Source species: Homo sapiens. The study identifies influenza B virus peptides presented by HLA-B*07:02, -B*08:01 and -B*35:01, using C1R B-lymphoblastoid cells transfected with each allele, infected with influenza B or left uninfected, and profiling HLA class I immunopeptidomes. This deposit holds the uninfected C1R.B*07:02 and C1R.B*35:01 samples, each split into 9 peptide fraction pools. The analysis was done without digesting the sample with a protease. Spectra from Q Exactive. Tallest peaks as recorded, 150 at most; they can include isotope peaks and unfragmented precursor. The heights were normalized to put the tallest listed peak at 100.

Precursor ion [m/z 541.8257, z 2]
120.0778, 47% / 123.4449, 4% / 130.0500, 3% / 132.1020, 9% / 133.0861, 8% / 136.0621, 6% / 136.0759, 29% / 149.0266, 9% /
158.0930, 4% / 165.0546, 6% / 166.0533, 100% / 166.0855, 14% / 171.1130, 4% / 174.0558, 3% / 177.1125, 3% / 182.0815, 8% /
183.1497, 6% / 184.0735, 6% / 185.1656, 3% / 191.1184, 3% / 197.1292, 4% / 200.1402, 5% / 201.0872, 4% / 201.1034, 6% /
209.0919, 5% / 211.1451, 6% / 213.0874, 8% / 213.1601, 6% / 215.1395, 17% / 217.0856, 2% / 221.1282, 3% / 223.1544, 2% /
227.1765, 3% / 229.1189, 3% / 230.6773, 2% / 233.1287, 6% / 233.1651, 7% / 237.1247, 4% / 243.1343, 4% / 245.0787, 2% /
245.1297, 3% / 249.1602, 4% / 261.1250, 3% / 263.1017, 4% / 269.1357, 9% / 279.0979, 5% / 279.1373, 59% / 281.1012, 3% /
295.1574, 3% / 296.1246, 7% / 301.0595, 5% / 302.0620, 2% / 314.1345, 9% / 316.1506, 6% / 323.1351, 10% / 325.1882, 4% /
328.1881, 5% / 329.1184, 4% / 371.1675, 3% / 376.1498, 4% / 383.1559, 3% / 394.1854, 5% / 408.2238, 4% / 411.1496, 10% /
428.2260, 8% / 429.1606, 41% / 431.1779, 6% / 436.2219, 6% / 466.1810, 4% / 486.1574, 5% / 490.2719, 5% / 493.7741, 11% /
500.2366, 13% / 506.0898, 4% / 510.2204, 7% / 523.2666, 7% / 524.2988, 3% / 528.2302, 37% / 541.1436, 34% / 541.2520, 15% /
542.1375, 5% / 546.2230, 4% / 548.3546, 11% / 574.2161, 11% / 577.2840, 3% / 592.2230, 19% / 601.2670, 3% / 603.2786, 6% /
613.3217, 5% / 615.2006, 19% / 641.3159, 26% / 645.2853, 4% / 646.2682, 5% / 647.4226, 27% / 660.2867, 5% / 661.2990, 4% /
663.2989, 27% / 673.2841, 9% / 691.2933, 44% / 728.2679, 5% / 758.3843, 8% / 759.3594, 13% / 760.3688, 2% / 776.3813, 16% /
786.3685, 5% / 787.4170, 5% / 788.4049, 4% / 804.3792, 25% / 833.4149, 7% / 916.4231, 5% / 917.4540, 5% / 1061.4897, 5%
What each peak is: y1 +F 166.0855; y4 +IIR 548.3546; y5 +V 647.4226; b2 +[-17.0265]-QP 209.0919; b3 +N 323.1351; b4 +I 436.2219; a4 408.2238
Possible sequences:
#1 [-17.0265]-QPNIVIIRF	probable
PTMs: cyclisation to pyroglutamate on the N-terminus | Formula: C52H83N13O12 | Monoisotopic mass: 1081.6284 Da | Mass error: +7.8 ppm | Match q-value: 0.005 | From protein: Centromere/kinetochore protein zw10 homolog (ZW10, O43264) | Residues: 269-277 | Protein's organism: Homo sapiens | Order taken from the database: Q1-P2, I6-R8